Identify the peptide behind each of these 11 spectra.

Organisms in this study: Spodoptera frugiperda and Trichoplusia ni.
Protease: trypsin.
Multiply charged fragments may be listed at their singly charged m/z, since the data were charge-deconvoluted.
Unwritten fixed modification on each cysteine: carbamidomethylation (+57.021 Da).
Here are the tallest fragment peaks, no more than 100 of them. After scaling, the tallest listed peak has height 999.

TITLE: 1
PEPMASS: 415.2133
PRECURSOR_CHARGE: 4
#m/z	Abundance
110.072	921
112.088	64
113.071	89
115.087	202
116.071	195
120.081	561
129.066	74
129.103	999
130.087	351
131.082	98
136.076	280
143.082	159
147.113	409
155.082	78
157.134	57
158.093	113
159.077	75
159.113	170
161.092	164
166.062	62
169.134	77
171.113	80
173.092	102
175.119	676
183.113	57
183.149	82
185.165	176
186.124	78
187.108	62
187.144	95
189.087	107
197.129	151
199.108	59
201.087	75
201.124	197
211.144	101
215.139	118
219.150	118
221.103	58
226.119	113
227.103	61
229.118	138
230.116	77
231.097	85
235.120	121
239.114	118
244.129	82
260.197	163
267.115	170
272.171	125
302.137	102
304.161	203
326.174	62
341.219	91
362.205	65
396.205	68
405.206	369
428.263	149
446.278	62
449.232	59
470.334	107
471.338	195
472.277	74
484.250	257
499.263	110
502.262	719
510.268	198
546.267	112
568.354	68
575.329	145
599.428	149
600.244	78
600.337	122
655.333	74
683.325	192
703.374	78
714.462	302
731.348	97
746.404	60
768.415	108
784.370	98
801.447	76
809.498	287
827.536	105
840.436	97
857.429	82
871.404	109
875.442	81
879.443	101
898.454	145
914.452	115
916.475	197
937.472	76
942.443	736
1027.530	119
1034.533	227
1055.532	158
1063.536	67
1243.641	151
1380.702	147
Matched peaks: 175.119 (y(1) +R) | 304.161 (y(2) +E) | 405.206 (y(3) +T) | 502.262 (y(4) +P) | 159.077 (b(2) +AS) | 942.443 (b(8)) | 1055.532 (b(9) +L) | 158.093 (y(1)-NH3) | 484.250 (y(4)-H2O) | 1243.641 (y(10)-H2O) | 1380.702 (y(11)-H2O) | 131.082 (a(2)) | 914.452 (a(8)) | 1027.530 (a(9)) | 546.267 (int(YRPE)) | 110.072 (imm H) | 112.088 (imm R-NH3) | 136.076 (imm Y)
Top candidate: ASTHYRPELTPTER, 0.99

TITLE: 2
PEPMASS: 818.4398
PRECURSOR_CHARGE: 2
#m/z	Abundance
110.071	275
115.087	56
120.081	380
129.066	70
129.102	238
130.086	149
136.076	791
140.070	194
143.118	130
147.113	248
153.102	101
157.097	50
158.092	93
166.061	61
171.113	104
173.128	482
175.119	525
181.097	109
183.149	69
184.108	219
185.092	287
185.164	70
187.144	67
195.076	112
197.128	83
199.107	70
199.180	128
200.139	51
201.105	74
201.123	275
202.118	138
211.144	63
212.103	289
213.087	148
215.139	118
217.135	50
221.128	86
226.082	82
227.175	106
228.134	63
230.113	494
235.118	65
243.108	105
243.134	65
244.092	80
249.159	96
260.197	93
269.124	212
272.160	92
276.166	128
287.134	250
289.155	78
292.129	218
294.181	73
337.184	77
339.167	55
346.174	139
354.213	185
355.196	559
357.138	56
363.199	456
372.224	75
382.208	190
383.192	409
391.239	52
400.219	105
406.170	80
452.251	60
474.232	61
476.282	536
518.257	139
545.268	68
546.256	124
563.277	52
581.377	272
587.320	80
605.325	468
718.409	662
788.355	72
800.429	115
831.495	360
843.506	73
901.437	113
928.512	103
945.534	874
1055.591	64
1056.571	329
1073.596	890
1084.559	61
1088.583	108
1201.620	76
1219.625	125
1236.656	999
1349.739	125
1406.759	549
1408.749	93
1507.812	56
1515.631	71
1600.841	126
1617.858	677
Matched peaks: 175.119 (y(1) +R) | 276.166 (y(2) +T) | 363.199 (y(3) +S) | 476.282 (y(4) +L) | 605.325 (y(5) +E) | 718.409 (y(6) +L) | 831.495 (y(7) +L) | 945.534 (y(8) +N) | 1073.596 (y(9) +Q) | 1236.656 (y(10) +Y) | 1349.739 (y(11) +L) | 1406.759 (y(12) +G) | 1507.812 (y(13) +T) | 230.113 (b(2) +QT) | 287.134 (b(3) +G) | 400.219 (b(4) +L) | 563.277 (b(5) +Y) | 158.092 (y(1)-NH3) | 346.174 (y(3)-NH3) | 587.320 (y(5)-H2O) | 928.512 (y(8)-NH3) | 1055.591 (y(9)-H2O) | 1056.571 (y(9)-NH3) | 1219.625 (y(10)-NH3) | 212.103 (b(2)-H2O) | 213.087 (b(2)-NH3) | 269.124 (b(3)-H2O) | 382.208 (b(4)-H2O) | 383.192 (b(4)-NH3) | 545.268 (b(5)-H2O) | 546.256 (b(5)-NH3) | 788.355 (b(7)-NH3) | 901.437 (b(8)-NH3) | 202.118 (a(2)) | 372.224 (a(4)) | 143.118 (int(GL-CO)) | 171.113 (int(GL)) | 173.128 (int(LS-CO)) | 199.180 (int(LL-CO)) | 200.139 (int(NL-CO)) | 201.123 (int(LS)) | 215.139 (int(LE-CO)) | 227.175 (int(LL)) | 228.134 (int(NL)) | 243.108 (int(QN)) | 243.134 (int(LE)) | 272.160 (int(TGL)) | 292.129 (int(YQ)) | 406.170 (int(YQN)) | 136.076 (imm Y)
Top candidate: QTGLYQNLLELSTR, 0.99

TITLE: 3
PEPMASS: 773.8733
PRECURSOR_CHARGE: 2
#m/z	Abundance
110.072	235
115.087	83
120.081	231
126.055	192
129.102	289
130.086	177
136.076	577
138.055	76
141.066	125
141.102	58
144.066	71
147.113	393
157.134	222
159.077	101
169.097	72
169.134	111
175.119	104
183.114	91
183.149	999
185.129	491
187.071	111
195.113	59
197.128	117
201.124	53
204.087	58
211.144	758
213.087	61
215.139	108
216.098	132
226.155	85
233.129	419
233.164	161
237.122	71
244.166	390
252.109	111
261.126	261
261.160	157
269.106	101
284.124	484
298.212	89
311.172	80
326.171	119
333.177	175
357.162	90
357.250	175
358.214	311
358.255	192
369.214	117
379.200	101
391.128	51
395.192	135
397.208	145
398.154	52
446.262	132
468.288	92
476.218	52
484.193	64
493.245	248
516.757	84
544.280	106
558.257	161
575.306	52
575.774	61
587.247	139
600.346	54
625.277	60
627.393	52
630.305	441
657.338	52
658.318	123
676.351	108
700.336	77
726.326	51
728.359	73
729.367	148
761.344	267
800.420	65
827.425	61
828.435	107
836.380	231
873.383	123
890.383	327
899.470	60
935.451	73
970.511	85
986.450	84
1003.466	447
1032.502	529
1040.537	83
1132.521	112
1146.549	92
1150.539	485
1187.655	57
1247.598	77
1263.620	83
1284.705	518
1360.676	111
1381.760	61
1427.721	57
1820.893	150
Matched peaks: 147.113 (y(1) +K) | 379.200 (y(3) +TM) | 493.245 (y(4) +N) | 630.305 (y(5) +H) | 761.344 (y(6) +M) | 890.383 (y(7) +E) | 1003.466 (y(8) +L) | 1150.539 (y(9) +F) | 575.774 (y(9)++) | 1263.620 (y(10) +L) | 1360.676 (y(11) +P) | 187.071 (b(2) +AD) | 284.124 (b(3) +P) | 397.208 (b(4) +L) | 544.280 (b(5) +F) | 129.102 (y(1)-H2O) | 130.086 (y(1)-NH3) | 261.126 (y(2)-NH3) | 476.218 (y(4)-NH3) | 986.450 (y(8)-NH3) | 1132.521 (y(9)-H2O) | 159.077 (a(2)) | 369.214 (a(4)) | 326.171 (int(DPL)) | 358.214 (int(PLF)) | 110.072 (imm H) | 120.081 (imm F)
Top candidate: ADPLFLEMHNTMK, 0.99

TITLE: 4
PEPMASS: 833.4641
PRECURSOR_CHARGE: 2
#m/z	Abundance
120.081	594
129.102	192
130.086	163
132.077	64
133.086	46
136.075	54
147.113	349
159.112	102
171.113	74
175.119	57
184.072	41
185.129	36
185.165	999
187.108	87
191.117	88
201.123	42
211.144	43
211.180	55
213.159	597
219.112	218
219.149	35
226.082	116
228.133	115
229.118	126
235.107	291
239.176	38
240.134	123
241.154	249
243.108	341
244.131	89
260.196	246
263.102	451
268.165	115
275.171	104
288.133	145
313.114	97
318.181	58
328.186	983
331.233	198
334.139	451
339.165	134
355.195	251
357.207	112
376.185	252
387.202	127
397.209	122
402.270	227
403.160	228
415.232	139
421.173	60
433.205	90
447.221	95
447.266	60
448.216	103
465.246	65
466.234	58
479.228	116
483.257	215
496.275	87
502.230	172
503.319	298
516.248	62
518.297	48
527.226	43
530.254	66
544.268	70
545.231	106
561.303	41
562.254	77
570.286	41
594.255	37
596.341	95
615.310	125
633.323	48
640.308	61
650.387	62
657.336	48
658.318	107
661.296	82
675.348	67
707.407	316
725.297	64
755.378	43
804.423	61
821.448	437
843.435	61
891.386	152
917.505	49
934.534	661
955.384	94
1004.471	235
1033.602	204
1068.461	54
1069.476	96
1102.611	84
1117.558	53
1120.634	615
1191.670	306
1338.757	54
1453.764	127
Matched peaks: 147.113 (y(1) +K) | 260.196 (y(2) +L) | 331.233 (y(3) +A) | 402.270 (y(4) +A) | 503.319 (y(5) +T) | 650.387 (y(6) +F) | 707.407 (y(7) +G) | 821.448 (y(8) +N) | 934.534 (y(9) +L) | 1033.602 (y(10) +V) | 1120.634 (y(11) +S) | 1191.670 (y(12) +A) | 596.341 (y(12)++) | 1453.764 (y(14) +DF) | 213.159 (b(2) +VL) | 328.186 (b(3) +D) | 633.323 (b(6) +FAS) | 129.102 (y(1)-H2O) | 130.086 (y(1)-NH3) | 804.423 (y(8)-NH3) | 917.505 (y(9)-NH3) | 615.310 (b(6)-H2O) | 185.165 (a(2)) | 159.112 (int(SV-CO)) | 185.129 (int(AL)) | 187.108 (int(SV)) | 191.117 (int(FA-CO)) | 201.123 (int(LD-CO)) | 219.112 (int(FA)) | 228.133 (int(LN)) | 229.118 (int(LD)) | 235.107 (int(DF-CO)) | 244.131 (int(TAA)) | 263.102 (int(DF)) | 334.139 (int(DFA)) | 376.185 (int(LDF)) | 421.173 (int(DFAS)) | 447.221 (int(LDFA)) | 120.081 (imm F)
Top candidate: VLDFASVLNGFTAALK, 0.99

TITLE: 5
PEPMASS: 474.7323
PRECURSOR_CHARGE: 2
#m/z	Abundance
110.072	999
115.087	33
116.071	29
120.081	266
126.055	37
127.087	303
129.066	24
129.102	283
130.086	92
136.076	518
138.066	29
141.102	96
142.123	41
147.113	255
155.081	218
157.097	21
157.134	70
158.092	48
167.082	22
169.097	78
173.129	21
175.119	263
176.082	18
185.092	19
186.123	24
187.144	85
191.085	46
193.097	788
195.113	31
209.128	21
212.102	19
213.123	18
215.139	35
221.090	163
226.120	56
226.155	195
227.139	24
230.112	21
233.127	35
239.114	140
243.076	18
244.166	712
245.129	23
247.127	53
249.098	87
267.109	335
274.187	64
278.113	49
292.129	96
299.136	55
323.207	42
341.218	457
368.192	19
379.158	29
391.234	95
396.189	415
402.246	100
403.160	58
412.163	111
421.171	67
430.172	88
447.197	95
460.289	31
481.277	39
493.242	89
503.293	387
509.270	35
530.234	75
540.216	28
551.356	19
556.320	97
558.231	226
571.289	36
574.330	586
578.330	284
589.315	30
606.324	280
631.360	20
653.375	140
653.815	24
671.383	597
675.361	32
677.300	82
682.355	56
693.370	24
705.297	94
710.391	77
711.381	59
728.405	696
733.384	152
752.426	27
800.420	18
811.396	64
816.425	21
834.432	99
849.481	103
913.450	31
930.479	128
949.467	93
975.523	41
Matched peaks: 147.113 (y(1) +K) | 244.166 (y(2) +P) | 391.234 (y(3) +F) | 682.355 (y(5) +YQ) | 811.396 (y(6) +E) | 267.109 (b(2) +HE) | 430.172 (b(3) +Y) | 558.231 (b(4) +Q) | 705.297 (b(5) +F) | 129.102 (y(1)-H2O) | 130.086 (y(1)-NH3) | 226.155 (y(2)-H2O) | 227.139 (y(2)-NH3) | 249.098 (b(2)-H2O) | 412.163 (b(3)-H2O) | 540.216 (b(4)-H2O) | 239.114 (a(2)) | 530.234 (a(4)) | 677.300 (a(5)) | 403.160 (int(EYQ-H2O)) | 421.171 (int(EYQ)) | 110.072 (imm H) | 120.081 (imm F) | 136.076 (imm Y)
Top candidate: HEYQFPK, 0.98

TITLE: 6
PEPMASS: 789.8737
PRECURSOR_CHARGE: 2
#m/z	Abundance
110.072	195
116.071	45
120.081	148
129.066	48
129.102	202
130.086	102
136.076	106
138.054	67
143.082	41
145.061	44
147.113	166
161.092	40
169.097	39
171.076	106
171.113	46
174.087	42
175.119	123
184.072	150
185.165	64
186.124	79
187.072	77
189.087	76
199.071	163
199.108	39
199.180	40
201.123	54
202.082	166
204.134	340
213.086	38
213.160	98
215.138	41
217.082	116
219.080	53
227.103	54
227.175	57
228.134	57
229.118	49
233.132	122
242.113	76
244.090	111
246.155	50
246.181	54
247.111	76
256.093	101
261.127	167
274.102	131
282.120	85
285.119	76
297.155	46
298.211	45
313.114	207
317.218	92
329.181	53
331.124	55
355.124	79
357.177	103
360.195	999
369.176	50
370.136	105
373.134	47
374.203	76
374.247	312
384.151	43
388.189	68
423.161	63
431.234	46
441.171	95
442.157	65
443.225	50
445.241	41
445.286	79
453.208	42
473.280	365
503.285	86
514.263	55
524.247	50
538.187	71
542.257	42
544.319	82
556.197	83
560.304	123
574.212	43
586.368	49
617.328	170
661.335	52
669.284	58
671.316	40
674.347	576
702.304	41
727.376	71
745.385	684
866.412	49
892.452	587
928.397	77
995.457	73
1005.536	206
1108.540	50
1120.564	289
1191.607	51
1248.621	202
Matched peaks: 147.113 (y(1) +K) | 204.134 (y(2) +G) | 317.218 (y(3) +L) | 503.285 (y(5) +EG) | 560.304 (y(6) +G) | 617.328 (y(7) +G) | 674.347 (y(8) +G) | 745.385 (y(9) +A) | 892.452 (y(10) +F) | 1005.536 (y(11) +L) | 1120.564 (y(12) +D) | 1191.607 (y(13) +A) | 1248.621 (y(14) +G) | 202.082 (b(3) +GGS) | 331.124 (b(4) +E) | 574.212 (b(7) +GAD) | 129.102 (y(1)-H2O) | 130.086 (y(1)-NH3) | 186.124 (y(2)-H2O) | 727.376 (y(9)-H2O) | 184.072 (b(3)-H2O) | 313.114 (b(4)-H2O) | 370.136 (b(5)-H2O) | 441.171 (b(6)-H2O) | 556.197 (b(7)-H2O) | 669.284 (b(8)-H2O) | 174.087 (a(3)) | 129.066 (int(GA)) | 145.061 (int(GS)) | 171.113 (int(GL)) | 187.072 (int(EG)) | 189.087 (int(SE-CO)) | 199.071 (int(SE-H2O)) | 201.123 (int(DL-CO)) | 217.082 (int(SE)) | 228.134 (int(GLG)) | 229.118 (int(DL)) | 256.093 (int(GSE-H2O)) | 274.102 (int(GSE)) | 357.177 (int(GADL)) | 373.134 (int(EGAD)) | 120.081 (imm F)
Top candidate: GGSEGADLFAGGGEGLGK, 0.99

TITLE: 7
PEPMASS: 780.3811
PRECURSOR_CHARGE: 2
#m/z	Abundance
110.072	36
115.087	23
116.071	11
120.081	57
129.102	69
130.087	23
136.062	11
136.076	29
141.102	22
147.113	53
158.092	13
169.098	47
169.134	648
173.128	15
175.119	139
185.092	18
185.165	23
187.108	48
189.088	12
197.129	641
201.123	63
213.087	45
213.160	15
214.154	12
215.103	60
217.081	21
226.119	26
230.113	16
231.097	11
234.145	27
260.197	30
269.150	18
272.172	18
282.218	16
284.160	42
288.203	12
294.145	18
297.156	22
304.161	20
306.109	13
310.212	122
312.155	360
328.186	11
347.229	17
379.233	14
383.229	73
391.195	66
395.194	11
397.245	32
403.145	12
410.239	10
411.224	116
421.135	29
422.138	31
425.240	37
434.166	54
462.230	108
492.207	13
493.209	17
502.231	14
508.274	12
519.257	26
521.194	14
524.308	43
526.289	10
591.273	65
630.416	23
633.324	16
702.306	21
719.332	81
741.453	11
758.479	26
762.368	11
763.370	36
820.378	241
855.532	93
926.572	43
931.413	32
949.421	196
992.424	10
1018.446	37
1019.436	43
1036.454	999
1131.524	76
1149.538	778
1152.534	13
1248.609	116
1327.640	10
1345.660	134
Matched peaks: 175.119 (y(1) +R) | 304.161 (y(2) +E) | 391.195 (y(3) +S) | 462.230 (y(4) +A) | 591.273 (y(5) +E) | 719.332 (y(6) +Q) | 820.378 (y(7) +T) | 949.421 (y(8) +E) | 1036.454 (y(9) +S) | 1149.538 (y(10) +I) | 1248.609 (y(11) +V) | 1345.660 (y(12) +P) | 215.103 (b(2) +VD) | 312.155 (b(3) +P) | 411.224 (b(4) +V) | 524.308 (b(5) +I) | 158.092 (y(1)-NH3) | 702.306 (y(6)-NH3) | 931.413 (y(8)-H2O) | 1018.446 (y(9)-H2O) | 1019.436 (y(9)-NH3) | 1131.524 (y(10)-H2O) | 1327.640 (y(12)-H2O) | 294.145 (b(3)-H2O) | 1152.534 (b(11)-NH3) | 187.108 (a(2)) | 284.160 (a(3)) | 383.229 (a(4)) | 169.134 (int(PV-CO)) | 173.128 (int(IS-CO)) | 185.092 (int(DP-CO)) | 185.165 (int(VI-CO)) | 189.088 (int(SE-CO)) | 197.129 (int(PV)) | 201.123 (int(IS)) | 213.087 (int(DP)) | 213.160 (int(VI)) | 217.081 (int(SE)) | 230.113 (int(TQ)) | 231.097 (int(ET)) | 310.212 (int(PVI)) | 397.245 (int(PVIS)) | 425.240 (int(DPVI)) | 526.289 (int(PVISE))
Top candidate: VDPVISETQEASER, 0.99

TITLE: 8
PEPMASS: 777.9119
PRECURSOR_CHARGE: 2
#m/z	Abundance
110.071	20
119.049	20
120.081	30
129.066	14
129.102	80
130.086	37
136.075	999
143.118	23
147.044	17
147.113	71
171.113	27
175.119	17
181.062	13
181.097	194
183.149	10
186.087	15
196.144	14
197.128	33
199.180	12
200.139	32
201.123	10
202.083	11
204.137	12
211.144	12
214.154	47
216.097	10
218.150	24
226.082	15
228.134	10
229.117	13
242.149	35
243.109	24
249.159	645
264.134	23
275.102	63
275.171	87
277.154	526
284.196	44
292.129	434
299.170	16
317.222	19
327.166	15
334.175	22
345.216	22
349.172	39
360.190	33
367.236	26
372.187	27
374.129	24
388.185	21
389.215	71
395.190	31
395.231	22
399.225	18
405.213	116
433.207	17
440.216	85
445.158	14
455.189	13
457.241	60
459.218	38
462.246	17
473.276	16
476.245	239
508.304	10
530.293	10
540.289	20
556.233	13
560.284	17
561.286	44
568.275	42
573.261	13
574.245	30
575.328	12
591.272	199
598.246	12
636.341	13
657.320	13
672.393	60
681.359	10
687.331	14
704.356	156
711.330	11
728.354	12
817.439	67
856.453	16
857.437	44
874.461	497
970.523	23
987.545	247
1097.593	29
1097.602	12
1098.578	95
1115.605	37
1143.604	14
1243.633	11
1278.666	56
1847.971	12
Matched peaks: 147.113 (y(1) +K) | 218.150 (y(2) +A) | 275.171 (y(3) +G) | 389.215 (y(4) +N) | 476.245 (y(5) +S) | 591.272 (y(6) +D) | 704.356 (y(7) +I) | 817.439 (y(8) +L) | 874.461 (y(9) +G) | 987.545 (y(10) +I) | 1115.605 (y(11) +Q) | 1278.666 (y(12) +Y) | 277.154 (b(2) +YL) | 440.216 (b(3) +Y) | 568.275 (b(4) +Q) | 681.359 (b(5) +I) | 129.102 (y(1)-H2O) | 130.086 (y(1)-NH3) | 200.139 (y(2)-H2O) | 201.123 (y(2)-NH3) | 372.187 (y(4)-NH3) | 459.218 (y(5)-NH3) | 573.261 (y(6)-H2O) | 574.245 (y(6)-NH3) | 687.331 (y(7)-NH3) | 856.453 (y(9)-H2O) | 857.437 (y(9)-NH3) | 970.523 (y(10)-NH3) | 1097.593 (y(11)-H2O) | 1098.578 (y(11)-NH3) | 249.159 (a(2)) | 129.066 (int(GA)) | 143.118 (int(IG-CO)) | 171.113 (int(IG)) | 202.083 (int(SN)) | 214.154 (int(QI-CO)) | 229.117 (int(ID)) | 242.149 (int(QI)) | 243.109 (int(NGA)) | 264.134 (int(YQ-CO)) | 284.196 (int(IGL)) | 292.129 (int(YQ)) | 299.170 (int(QIG)) | 374.129 (int(DSNG)) | 399.225 (int(GLID)) | 405.213 (int(LYQ)) | 136.075 (imm Y)
Top candidate: YLYQIGLIDSNGAK, 0.99

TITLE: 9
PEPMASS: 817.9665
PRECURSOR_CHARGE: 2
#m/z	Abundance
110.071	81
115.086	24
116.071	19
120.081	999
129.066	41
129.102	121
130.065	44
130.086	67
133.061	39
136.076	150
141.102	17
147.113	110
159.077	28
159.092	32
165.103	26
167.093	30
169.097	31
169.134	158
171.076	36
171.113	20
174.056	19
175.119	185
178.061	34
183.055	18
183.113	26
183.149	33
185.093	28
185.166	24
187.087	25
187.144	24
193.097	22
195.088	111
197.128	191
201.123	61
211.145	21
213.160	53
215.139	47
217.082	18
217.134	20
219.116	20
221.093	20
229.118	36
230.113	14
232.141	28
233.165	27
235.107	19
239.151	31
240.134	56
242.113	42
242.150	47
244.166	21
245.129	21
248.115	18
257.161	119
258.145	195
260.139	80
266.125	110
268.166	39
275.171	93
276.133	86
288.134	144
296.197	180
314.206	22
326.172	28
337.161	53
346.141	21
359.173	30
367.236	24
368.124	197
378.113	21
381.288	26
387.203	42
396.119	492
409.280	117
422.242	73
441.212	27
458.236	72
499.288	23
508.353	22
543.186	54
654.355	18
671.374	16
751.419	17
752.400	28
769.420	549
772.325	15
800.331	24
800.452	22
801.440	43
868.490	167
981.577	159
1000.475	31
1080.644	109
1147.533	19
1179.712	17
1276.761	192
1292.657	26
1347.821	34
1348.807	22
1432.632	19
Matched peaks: 175.119 (y(1) +R) | 458.236 (y(4) +PAD) | 769.420 (y(7) +PTL) | 868.490 (y(8) +V) | 981.577 (y(9) +L) | 1080.644 (y(10) +V) | 1179.712 (y(11) +V) | 1276.761 (y(12) +P) | 288.134 (b(2) +TW) | 359.173 (b(3) +A) | 654.355 (b(6) +PVV) | 441.212 (y(4)-NH3) | 752.400 (y(7)-NH3) | 260.139 (a(2)) | 268.166 (int(APV)) | 296.197 (int(PVV)) | 367.236 (int(APVV)) | 409.280 (int(PVVL)) | 508.353 (int(PVVLV)) | 159.092 (imm W)
Top candidate: TWAPVVLVPTLPADR, 0.99

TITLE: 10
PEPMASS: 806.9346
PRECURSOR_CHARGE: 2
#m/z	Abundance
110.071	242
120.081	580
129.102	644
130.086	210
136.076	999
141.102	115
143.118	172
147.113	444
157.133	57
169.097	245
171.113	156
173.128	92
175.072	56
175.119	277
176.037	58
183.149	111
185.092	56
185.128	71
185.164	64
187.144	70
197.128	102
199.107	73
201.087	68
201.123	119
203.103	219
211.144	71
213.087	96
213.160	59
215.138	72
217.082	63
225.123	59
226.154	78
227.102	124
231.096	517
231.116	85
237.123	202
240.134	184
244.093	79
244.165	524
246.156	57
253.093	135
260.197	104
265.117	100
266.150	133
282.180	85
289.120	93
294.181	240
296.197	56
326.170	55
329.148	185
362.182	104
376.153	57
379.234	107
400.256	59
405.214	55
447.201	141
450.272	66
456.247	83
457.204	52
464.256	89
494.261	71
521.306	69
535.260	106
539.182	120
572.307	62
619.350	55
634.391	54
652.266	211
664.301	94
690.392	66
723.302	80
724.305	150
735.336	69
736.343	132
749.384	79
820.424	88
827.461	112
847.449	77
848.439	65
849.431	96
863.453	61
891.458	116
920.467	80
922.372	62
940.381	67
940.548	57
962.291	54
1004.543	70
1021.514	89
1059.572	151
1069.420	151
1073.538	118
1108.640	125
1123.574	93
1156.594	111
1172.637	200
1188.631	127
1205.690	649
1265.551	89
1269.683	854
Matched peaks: 147.113 (y(1) +K) | 260.197 (y(2) +I) | 464.256 (y(4) +GM(ox)) | 749.384 (y(7) +LGD) | 820.424 (y(8) +A) | 891.458 (y(9) +A) | 1004.543 (y(10) +L) | 1172.637 (y(12) +PA) | 1269.683 (y(13) +P) | 231.096 (b(2) +TE) | 129.102 (y(1)-H2O) | 130.086 (y(1)-NH3) | 400.256 (y(4)-CH4SO) | 572.307 (y(6)-CH4SO) | 827.461 (y(9)-CH4SO) | 940.548 (y(10)-CH4SO) | 494.261 (y(10)-NH3++) | 1108.640 (y(12)-CH4SO) | 1205.690 (y(13)-CH4SO) | 213.087 (b(2)-H2O) | 326.170 (b(3)-H2O) | 1188.631 (b(13)-H2O) | 203.103 (a(2)) | 266.150 (int(PPA)) | 282.180 (int(PAL)) | 379.234 (int(IPPA)) | 450.272 (int(PPALA)) | 521.306 (int(PPALAA))
Top candidate: TEIPPALAALGDGM(ox)IK, 0.99

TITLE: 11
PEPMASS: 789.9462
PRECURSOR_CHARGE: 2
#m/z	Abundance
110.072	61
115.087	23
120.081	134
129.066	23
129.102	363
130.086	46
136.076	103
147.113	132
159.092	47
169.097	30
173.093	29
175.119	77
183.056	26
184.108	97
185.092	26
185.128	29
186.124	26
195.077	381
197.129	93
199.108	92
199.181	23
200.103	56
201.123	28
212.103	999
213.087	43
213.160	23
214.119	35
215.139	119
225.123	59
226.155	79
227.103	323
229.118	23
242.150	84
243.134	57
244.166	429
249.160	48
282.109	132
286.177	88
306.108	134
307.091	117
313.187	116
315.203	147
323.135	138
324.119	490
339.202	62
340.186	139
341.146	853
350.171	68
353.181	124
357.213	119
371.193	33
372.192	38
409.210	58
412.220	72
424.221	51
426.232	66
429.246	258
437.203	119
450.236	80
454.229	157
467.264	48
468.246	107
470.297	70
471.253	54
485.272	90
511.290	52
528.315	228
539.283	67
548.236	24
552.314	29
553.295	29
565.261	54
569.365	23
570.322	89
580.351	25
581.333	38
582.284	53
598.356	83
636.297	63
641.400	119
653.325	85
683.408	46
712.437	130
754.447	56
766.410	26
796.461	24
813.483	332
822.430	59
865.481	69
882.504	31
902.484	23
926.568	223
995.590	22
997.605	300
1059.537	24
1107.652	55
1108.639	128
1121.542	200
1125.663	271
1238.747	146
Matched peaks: 147.113 (y(1) +K) | 244.166 (y(2) +P) | 315.203 (y(3) +A) | 429.246 (y(4) +N) | 528.315 (y(5) +V) | 641.400 (y(6) +I) | 712.437 (y(7) +A) | 813.483 (y(8) +T) | 926.568 (y(9) +I) | 997.605 (y(10) +A) | 1125.663 (y(11) +Q) | 1238.747 (y(12) +I) | 212.103 (b(2) +NP) | 341.146 (b(3) +E) | 454.229 (b(4) +I) | 582.284 (b(5) +Q) | 653.325 (b(6) +A) | 766.410 (b(7) +I) | 129.102 (y(1)-H2O) | 130.086 (y(1)-NH3) | 226.155 (y(2)-H2O) | 412.220 (y(4)-NH3) | 511.290 (y(5)-NH3) | 796.461 (y(8)-NH3) | 1107.652 (y(11)-H2O) | 1108.639 (y(11)-NH3) | 195.077 (b(2)-NH3) | 323.135 (b(3)-H2O) | 324.119 (b(3)-NH3) | 437.203 (b(4)-NH3) | 565.261 (b(5)-NH3) | 636.297 (b(6)-NH3) | 184.108 (a(2)) | 426.232 (a(4)) | 169.097 (int(AP)) | 173.093 (int(TA)) | 185.128 (int(AI)) | 186.124 (int(VN-CO)) | 197.129 (int(IT-H2O)) | 199.108 (int(PE-CO)) | 200.103 (int(QA)) | 213.160 (int(IV)) | 214.119 (int(VN)) | 215.139 (int(IT)) | 225.123 (int(EI-H2O)) | 227.103 (int(PE)) | 242.150 (int(IQ)) | 243.134 (int(EI)) | 286.177 (int(AIT)) | 313.187 (int(IQA)) | 340.186 (int(PEI)) | 353.181 (int(EIQ-H2O)) | 357.213 (int(AITA)) | 371.193 (int(EIQ)) | 468.246 (int(PEIQ)) | 539.283 (int(PEIQA))
Top candidate: NPEIQAITAIVNAPK, 0.99